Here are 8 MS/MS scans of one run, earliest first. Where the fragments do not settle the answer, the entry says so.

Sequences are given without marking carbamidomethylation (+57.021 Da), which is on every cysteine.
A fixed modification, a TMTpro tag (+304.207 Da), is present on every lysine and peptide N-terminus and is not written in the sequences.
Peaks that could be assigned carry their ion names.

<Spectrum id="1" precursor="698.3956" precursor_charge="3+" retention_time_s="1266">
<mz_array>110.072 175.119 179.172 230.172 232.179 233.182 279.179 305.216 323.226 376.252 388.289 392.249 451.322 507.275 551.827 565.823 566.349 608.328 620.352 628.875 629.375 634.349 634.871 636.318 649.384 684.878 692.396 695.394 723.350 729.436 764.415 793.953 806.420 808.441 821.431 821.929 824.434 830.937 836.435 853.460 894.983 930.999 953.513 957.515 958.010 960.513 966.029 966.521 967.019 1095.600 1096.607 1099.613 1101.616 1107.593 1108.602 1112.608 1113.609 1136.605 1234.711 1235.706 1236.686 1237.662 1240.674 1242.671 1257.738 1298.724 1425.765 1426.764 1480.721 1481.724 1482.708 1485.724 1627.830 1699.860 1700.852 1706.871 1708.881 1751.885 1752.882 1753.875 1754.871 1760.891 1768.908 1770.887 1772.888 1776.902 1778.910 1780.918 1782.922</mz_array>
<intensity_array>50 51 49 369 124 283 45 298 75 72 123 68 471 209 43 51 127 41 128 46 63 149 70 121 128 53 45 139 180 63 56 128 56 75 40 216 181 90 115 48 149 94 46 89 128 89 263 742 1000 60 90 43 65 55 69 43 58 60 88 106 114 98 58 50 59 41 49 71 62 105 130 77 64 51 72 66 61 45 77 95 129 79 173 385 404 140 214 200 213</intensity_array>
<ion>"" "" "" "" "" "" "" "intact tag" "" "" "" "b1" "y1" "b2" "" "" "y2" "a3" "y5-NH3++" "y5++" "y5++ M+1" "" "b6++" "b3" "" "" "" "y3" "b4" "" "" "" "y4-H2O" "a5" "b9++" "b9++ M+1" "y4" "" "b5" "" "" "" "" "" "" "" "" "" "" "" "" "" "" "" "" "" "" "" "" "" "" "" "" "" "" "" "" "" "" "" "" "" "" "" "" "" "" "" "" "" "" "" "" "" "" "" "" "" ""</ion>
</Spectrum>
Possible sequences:
* SDESIKEEDK selected as M+1 | 99%
PTMs: only the fixed ones
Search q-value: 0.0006

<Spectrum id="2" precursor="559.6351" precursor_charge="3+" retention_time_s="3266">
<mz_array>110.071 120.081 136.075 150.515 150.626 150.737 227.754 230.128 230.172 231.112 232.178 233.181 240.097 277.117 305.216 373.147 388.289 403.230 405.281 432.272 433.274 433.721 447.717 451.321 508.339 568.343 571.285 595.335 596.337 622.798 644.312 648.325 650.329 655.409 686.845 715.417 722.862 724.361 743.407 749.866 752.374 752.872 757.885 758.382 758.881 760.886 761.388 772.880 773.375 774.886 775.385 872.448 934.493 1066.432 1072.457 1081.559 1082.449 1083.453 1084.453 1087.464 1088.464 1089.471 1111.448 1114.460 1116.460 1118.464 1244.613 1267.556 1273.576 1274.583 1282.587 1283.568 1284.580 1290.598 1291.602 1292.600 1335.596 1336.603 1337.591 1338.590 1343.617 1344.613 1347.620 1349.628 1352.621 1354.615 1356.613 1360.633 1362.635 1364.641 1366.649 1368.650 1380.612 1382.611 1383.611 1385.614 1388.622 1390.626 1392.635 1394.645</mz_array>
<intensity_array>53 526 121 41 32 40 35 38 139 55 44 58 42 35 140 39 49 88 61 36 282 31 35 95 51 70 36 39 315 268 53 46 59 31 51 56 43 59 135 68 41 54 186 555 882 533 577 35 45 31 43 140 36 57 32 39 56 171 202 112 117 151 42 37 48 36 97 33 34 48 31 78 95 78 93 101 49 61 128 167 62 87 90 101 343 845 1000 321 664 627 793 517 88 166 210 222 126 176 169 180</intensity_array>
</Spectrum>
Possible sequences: unidentified

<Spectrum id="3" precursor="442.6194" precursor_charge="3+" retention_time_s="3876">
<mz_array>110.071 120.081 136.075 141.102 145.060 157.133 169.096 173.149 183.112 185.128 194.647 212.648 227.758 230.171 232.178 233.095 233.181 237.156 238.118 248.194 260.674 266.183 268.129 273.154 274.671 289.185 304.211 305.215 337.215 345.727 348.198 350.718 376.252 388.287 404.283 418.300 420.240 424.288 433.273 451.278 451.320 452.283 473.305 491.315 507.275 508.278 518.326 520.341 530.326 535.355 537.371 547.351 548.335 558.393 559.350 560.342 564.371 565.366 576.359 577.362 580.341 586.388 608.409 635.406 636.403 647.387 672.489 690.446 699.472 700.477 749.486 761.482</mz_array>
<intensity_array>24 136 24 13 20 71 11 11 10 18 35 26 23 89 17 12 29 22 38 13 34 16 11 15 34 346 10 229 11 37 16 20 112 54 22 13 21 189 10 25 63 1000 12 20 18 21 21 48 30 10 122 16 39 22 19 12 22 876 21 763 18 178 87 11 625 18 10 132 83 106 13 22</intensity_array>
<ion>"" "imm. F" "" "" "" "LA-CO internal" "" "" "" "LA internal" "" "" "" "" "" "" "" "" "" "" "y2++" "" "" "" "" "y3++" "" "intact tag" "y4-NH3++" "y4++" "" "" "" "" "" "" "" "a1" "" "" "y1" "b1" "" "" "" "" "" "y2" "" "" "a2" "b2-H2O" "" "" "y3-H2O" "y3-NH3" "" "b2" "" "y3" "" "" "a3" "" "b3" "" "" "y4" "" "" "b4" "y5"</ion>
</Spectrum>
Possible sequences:
* FLALGS[Dehydrated]K | 45%
* FIALGS[Dehydrated]K | 45%
I/L variants: identical fragment masses.

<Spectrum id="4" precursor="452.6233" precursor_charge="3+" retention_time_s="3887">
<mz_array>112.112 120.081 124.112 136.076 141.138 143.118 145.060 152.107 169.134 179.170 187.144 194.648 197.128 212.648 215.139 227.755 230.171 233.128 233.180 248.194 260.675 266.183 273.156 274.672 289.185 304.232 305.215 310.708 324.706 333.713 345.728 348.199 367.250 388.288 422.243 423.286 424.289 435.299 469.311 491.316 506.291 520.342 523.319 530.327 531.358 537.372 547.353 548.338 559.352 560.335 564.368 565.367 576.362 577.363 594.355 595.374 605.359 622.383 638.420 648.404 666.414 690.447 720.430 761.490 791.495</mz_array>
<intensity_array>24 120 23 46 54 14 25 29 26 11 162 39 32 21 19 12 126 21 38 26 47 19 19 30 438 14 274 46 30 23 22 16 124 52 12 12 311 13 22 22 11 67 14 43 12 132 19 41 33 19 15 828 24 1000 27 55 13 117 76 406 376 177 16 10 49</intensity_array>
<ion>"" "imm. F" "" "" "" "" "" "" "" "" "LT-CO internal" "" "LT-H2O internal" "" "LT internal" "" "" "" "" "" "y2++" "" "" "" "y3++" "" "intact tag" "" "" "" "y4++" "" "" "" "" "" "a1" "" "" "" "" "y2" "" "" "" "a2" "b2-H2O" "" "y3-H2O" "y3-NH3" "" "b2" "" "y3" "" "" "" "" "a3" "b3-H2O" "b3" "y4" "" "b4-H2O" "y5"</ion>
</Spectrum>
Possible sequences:
* FLTLGS[Dehydrated]K | 90%
PTMs: dehydration on S6
Error: +0.8 ppm
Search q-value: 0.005

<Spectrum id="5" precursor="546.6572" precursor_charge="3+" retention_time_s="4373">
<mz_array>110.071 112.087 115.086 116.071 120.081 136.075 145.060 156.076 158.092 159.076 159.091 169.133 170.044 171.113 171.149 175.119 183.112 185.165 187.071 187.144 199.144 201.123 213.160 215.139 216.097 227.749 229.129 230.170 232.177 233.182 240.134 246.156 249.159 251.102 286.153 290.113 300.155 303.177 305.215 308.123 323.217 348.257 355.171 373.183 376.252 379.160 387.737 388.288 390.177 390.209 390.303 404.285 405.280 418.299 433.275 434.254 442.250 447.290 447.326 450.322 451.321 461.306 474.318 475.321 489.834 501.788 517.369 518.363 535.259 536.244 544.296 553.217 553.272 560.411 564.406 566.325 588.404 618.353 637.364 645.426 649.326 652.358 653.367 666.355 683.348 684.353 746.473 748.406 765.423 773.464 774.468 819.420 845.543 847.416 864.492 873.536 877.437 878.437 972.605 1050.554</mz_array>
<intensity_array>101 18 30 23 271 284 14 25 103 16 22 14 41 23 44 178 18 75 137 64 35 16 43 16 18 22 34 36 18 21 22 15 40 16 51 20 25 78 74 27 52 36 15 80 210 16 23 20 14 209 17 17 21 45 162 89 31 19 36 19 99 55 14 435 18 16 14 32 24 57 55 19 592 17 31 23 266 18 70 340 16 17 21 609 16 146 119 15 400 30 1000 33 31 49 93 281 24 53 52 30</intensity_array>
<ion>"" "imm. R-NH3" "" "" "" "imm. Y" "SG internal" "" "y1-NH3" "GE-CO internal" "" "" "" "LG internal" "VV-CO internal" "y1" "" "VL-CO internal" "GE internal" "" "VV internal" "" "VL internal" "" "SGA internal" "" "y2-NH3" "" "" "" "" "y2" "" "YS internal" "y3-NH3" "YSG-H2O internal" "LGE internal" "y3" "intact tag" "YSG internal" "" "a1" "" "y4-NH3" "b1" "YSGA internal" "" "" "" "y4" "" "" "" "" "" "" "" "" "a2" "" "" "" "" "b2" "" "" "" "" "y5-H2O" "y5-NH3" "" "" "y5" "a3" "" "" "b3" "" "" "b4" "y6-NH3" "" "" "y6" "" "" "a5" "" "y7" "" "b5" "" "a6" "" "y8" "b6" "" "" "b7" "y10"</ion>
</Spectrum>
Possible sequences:
* AVLGEVVLYSGAR | 99%
PTMs: only the fixed ones
Error: +1.5 ppm
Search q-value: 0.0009

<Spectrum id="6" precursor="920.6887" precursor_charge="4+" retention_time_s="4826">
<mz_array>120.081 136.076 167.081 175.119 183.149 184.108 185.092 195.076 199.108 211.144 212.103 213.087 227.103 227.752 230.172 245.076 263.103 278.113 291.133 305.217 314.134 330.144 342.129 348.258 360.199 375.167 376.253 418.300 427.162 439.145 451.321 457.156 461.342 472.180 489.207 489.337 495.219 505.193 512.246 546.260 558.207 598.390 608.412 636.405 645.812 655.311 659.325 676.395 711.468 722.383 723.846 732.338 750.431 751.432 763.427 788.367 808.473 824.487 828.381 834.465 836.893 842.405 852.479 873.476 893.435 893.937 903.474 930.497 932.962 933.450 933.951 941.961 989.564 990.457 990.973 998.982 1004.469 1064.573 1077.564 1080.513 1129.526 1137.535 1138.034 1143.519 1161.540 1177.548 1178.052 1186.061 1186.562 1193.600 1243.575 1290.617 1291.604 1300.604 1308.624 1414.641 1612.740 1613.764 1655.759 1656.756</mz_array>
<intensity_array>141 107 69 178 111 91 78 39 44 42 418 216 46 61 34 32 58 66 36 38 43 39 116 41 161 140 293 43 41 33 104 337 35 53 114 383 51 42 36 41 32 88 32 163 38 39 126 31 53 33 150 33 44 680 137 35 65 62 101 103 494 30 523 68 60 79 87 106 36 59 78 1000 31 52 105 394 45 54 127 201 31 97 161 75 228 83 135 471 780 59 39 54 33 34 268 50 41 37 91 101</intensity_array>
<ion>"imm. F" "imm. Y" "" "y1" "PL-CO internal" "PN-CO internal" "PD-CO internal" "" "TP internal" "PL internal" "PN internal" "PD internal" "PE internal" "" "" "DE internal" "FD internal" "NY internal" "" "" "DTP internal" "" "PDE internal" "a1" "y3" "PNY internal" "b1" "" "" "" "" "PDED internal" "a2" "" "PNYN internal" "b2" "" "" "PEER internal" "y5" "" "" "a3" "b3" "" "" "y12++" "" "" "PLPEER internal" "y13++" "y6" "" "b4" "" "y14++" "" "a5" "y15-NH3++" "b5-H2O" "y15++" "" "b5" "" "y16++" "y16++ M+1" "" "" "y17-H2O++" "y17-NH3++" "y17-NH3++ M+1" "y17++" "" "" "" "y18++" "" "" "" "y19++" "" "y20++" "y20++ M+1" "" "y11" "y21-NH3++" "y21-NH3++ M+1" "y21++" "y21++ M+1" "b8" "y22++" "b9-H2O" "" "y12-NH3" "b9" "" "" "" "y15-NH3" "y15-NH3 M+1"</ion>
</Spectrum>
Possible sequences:
* AIFDTPDEDPNYNPLPEERPGGFAWGEGQR selected as M+1 | 70%
* AIFDTPDEDPN[Deamidated]YNPLPEERPGGFAWGEGQR | 20%
Either deamidation, or the instrument picked a heavier isotope.

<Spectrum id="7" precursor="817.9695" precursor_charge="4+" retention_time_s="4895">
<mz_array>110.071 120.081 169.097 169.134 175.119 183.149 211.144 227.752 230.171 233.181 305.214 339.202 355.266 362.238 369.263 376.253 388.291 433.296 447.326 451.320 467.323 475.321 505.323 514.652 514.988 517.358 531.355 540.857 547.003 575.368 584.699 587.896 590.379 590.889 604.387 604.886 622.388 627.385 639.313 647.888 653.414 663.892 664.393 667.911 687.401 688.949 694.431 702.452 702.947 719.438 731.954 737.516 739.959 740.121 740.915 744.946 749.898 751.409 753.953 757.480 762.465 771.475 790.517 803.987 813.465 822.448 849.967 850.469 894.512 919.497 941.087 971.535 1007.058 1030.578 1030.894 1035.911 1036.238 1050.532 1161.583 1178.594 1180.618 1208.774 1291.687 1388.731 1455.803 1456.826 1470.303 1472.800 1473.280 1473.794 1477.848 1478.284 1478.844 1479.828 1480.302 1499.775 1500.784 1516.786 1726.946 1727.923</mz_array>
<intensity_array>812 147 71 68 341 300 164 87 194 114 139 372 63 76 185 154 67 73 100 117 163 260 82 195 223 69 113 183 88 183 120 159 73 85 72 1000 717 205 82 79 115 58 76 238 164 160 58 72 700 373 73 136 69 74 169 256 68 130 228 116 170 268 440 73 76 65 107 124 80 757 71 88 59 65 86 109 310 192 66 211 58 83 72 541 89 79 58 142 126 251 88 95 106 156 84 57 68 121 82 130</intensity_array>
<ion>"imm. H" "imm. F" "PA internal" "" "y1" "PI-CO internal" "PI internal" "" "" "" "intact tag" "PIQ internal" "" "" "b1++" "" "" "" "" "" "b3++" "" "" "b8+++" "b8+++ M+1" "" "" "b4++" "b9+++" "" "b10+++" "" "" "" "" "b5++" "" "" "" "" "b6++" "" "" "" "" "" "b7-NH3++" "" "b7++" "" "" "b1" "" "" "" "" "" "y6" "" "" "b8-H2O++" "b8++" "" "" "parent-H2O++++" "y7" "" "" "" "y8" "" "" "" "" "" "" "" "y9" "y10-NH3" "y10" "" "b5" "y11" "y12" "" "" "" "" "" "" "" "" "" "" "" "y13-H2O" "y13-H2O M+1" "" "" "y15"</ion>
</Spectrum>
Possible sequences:
* KPVFQPVHPIQ[Deamidated]PIQMPAFTTVQR | 45%
* KPVFQPVHPIQPIQMPAFTTVQR selected as M+1 | 40%
Either deamidation, or the instrument picked a heavier isotope.

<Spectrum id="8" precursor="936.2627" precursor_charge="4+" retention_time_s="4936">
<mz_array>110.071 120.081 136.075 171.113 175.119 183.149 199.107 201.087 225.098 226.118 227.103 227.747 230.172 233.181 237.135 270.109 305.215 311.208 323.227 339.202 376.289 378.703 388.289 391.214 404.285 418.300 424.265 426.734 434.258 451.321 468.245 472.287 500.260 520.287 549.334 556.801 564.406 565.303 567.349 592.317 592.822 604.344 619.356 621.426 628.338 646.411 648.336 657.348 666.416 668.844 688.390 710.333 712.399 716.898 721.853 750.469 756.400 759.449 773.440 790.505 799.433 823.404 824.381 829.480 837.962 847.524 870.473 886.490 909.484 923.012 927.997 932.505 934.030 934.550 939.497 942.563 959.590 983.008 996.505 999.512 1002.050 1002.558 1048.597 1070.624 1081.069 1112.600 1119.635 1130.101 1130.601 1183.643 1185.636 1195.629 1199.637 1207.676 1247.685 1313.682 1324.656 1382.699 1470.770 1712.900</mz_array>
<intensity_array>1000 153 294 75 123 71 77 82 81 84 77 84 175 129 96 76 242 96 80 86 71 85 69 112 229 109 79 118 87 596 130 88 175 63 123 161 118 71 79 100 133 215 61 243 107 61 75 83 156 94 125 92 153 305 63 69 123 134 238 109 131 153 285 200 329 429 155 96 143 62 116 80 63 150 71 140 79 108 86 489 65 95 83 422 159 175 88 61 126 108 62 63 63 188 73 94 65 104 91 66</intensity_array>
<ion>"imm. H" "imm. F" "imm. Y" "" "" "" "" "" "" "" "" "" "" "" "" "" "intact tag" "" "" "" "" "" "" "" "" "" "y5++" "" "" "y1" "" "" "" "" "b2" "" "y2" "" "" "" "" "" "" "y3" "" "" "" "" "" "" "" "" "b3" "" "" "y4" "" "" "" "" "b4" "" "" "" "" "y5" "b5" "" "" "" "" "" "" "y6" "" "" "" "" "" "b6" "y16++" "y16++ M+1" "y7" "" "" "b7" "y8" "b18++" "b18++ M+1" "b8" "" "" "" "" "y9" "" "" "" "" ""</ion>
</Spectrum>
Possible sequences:
* PFYSAEIAESIQVHSPVVHVQANSPEGLK | 99%
PTMs: only the fixed ones
Error: +5.2 ppm
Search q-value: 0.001

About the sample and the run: The sample originates from Homo sapiens. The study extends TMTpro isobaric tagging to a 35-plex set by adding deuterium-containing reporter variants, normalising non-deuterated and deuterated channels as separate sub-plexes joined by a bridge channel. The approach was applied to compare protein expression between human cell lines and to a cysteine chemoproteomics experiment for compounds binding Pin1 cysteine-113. Recorded for this sample: material: cells. The sample was digested using trypsin. MS2 fragmentation method: HCD.